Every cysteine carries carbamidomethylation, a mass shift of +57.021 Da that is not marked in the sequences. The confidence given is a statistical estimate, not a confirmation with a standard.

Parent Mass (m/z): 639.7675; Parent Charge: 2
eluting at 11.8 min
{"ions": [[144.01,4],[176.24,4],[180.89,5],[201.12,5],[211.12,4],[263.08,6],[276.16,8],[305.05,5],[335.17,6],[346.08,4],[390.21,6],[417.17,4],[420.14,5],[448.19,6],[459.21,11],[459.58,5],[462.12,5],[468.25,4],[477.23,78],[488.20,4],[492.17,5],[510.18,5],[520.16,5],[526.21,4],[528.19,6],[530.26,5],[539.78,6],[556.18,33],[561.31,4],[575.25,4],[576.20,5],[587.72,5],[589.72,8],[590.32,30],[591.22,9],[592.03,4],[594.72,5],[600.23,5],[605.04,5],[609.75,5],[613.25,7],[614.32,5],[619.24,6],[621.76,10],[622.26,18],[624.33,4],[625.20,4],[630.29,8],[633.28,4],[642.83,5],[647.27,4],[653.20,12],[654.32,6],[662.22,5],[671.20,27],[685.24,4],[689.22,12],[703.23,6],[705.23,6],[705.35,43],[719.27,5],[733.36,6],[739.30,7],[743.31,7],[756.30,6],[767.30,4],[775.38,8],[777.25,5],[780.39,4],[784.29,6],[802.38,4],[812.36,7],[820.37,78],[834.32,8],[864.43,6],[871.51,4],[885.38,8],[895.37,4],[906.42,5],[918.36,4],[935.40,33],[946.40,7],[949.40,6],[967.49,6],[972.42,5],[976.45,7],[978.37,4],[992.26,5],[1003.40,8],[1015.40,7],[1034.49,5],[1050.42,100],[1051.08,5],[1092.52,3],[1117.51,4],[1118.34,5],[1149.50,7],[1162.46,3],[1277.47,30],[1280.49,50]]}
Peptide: EVDDDDISNTR 0.99
Monoisotopic mass: 1277.5372 Da
Share of listed intensity explained: 49%
Bonds covered: 9 of 10
Observed mass: 1277.520 Da
Order not shown by the fragments: T10-R11
Fragment ions:
  276.16 y(2)
  390.21 y(3)
  477.23 y(4)
  590.32 y(5)
  705.35 y(6)
  820.37 y(7)
  935.40 y(8)
  1050.42 y(9)
  1149.50 y(10)
  575.25 y(10)^2+
  689.22 b(6)
  1003.40 b(9)
  802.38 y(7)-18
  918.36 y(8)-17
  459.21 y(8)-18^2+
  556.18 b(5)-18
  671.20 b(6)-18
  784.29 b(7)-18
  346.08 int DDD

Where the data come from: Sample from Periconia digitata. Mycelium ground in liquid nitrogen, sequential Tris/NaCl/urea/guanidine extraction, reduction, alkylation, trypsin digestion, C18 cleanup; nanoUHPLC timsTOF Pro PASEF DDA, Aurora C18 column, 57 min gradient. Sample details: strain: Y3 (CNCM I-4278); material: mycelium. The enzyme used for digestion was trypsin. Acquired on timsTOF Pro.